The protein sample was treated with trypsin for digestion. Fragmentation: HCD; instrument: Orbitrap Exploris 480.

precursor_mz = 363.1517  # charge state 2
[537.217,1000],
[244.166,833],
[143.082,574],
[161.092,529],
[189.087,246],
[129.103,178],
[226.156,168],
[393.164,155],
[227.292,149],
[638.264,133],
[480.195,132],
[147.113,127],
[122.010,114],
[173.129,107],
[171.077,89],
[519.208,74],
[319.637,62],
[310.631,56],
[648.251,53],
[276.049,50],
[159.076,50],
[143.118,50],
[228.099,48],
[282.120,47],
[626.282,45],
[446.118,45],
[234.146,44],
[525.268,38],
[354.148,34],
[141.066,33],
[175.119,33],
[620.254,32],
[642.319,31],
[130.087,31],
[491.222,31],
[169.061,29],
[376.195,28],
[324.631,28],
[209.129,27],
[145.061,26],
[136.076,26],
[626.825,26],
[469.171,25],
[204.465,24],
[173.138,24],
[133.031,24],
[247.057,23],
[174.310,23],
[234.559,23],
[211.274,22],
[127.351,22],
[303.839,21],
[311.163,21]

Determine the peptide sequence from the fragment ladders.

The precursor has m/z 363.1517 and charge 2+, which gives a neutral mass of 724.289 Da.

y series, C-terminal end first, starting from the mass of water plus a proton (19.018):
y1 147.113: +128.095 = K
y2 244.166: +97.053 = P
y3 393.164: +148.998 = C(+45.99)
y4 480.195: +87.031 = S
y5 537.217: +57.022 = G
y6 638.264: +101.047 = T
Mass difference, last y ion to MH+: 87.03 = S

Matched peptide: STGSC[Methylthio]PK. Calculated mass: 724.288 Da.

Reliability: secure
Fragment annotation:
y1+ 147.113
y2+ 244.166
y3+ 393.164
y4+ 480.195
y5+ 537.217
y6+ 638.264
y6++ 319.637
b2+ 189.087
y1-H2O+ 129.103
y1-NH3+ 130.087
y2-H2O+ 226.156
y5-H2O+ 519.208
y6-H2O+ 620.254
y6-H2O++ 310.631
b2-H2O+ 171.077
b3-H2O+ 228.099
a2+ 161.092
parent-H2O++ 354.148
int TG-H2O 141.066
int GS 145.061
int TG 159.076
int C[Methylthio]P 247.057